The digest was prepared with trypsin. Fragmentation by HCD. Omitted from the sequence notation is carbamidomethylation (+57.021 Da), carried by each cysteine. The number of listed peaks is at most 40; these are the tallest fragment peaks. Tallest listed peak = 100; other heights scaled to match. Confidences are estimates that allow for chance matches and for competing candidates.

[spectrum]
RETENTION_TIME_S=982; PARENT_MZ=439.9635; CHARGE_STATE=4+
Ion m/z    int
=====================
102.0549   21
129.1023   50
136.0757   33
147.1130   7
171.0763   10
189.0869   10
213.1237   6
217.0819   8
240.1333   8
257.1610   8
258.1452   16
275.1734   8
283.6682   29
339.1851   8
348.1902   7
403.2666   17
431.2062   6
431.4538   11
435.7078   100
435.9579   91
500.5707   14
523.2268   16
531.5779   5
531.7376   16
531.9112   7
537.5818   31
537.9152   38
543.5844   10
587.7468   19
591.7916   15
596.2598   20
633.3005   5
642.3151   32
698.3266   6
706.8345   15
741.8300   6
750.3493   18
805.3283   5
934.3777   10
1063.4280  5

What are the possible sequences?
1) KESETSREDEYKQK - 0.99

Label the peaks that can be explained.
102.05 -> imm. E; 129.10 -> y1-18; 136.08 -> imm. Y; 147.11 -> y1; 171.08 -> int. TS-18; 189.09 -> int. TS; 217.08 -> int. ES; 240.13 -> b2-18; 257.16 -> y2-18; 258.15 -> b2; 275.17 -> y2; 283.67 -> y4^2; 339.19 -> y5-18^2; 348.19 -> y5^2; 403.27 -> y3; 435.71 -> parent-17^4; 435.96 -> parent-17^4 isotope; 500.57 -> y12^3; 523.23 -> b9-17^2; 531.74 -> b9^2; 537.58 -> b13^3; 537.92 -> b13^3 isotope; 543.58 -> y13^3; 587.75 -> b10-17^2; 591.79 -> y9^2; 596.26 -> b10^2; 642.32 -> y10^2; 698.33 -> y11-17^2; 706.83 -> y11^2; 750.35 -> y12^2

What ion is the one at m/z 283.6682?
m/z 283.6682 = y4^2; the last 4 residues (YKQK), charge 2+.

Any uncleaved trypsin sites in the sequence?
Total missed: 3 (after K1, R7 and K12).

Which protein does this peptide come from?
Protein phosphatase 1 regulatory subunit 12A (PPP1R12A, O14974), residues 744 to 757.

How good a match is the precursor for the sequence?
The theoretical m/z is 439.9642, which gives an error of -1.5 ppm.